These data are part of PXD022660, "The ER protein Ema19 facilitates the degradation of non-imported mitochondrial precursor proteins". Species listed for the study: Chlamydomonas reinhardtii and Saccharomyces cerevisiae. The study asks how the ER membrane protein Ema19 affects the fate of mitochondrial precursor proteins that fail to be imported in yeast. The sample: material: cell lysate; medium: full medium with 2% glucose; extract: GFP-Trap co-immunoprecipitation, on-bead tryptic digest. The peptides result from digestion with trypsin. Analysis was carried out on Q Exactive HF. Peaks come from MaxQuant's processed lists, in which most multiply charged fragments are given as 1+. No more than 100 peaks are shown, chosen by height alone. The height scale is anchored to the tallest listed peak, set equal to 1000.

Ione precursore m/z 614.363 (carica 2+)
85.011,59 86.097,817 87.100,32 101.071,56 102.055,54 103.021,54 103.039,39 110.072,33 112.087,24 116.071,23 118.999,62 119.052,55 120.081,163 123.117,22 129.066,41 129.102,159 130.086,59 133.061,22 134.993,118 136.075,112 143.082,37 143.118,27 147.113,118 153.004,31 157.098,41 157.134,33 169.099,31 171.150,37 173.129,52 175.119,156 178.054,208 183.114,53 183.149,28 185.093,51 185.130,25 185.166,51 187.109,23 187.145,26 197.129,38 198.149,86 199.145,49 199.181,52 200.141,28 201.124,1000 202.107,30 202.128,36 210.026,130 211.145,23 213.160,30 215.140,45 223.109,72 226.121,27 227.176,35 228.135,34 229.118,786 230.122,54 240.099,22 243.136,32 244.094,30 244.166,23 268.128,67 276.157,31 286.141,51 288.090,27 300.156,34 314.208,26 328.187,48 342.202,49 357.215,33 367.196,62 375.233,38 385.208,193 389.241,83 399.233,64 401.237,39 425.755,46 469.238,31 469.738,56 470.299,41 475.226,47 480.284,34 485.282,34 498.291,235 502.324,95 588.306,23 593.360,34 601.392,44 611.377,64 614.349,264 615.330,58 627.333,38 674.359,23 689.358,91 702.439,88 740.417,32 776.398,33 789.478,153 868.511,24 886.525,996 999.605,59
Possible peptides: {"DILPSTVIIEK": "99%"}
Mods: none
Elemental formula: C56H98N12O18
Monoisotopic mass: 1226.7122 Da
Protein match: rRNA-processing protein EFG1 (EFG1, Q3E705)
Residues: 45-55
Protein's organism: Saccharomyces cerevisiae
Stretches of unproven order: D1-I2
Marked peaks: 147.113 (y1) | 276.157 (y2) | 389.241 (y3) | 502.324 (y4) | 601.392 (y5) | 702.439 (y6) | 789.478 (y7) | 886.525 (y8) | 999.605 (y9) | 229.118 (b2) | 342.202 (b3) | 627.333 (b6) | 129.102 (y1-H2O) | 130.086 (y1-NH3) | 868.511 (y8-H2O) | 201.124 (a2) | 314.208 (a3) | 157.098 (int. PS-CO) | 183.149 (int. LP-CO) | 185.093 (int. PS) | 185.166 (int. VI-CO) | 199.181 (int. IL-CO) | 211.145 (int. LP) | 213.160 (int. VI) | 215.140 (int. IE-CO) | 227.176 (int. IL) | 243.136 (int. IE) | 268.128 (int. PST-H2O) | 286.141 (int. PST) | 385.208 (int. PSTV) | 401.237 (int. STVI) | 498.291 (int. PSTVI) | 611.377 (int. PSTVII) | 86.097 (imm(L/I)) | 102.055 (imm(E)) | 87.100 (imm(L/I) M+1) | 202.128 (a2 M+1) | 230.122 (b2 M+1)